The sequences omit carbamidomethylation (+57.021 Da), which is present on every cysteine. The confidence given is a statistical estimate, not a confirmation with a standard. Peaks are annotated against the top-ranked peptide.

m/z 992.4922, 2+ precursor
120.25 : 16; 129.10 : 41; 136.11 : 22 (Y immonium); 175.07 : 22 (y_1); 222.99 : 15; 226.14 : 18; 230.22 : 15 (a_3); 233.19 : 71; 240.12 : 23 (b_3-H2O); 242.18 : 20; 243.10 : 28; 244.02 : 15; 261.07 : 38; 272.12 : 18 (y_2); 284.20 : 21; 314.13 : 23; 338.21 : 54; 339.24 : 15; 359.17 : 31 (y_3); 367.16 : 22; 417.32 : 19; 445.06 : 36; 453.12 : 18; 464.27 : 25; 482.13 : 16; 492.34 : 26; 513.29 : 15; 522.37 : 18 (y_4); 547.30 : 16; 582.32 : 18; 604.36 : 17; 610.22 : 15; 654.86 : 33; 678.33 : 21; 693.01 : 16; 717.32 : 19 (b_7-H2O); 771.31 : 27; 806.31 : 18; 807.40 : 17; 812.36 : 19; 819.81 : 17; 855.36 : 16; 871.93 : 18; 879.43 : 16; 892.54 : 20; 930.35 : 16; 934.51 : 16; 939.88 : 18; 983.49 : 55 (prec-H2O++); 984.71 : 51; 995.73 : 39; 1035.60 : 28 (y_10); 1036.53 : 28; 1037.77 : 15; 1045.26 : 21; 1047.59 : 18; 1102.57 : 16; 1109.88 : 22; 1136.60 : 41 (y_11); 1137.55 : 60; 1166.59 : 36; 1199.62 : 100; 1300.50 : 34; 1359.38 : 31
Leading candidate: GLSYQDAITGTGNALYSPR 0.90
Formula: C86H134N24O30
Explained intensity: 17%
Cleavages seen: 6 of 18
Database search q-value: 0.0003
Precursor neutral mass: 1982.970 Da
Residues the ladder does not order: G1-I8, G10-L15

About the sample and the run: The sample derives from Mycolicibacterium smegmatis. Peptides were produced with trypsin as the protease. Measurements were performed with Orbitrap Fusion as the instrument. MS2 resolution: low (0.5 m/z tolerance).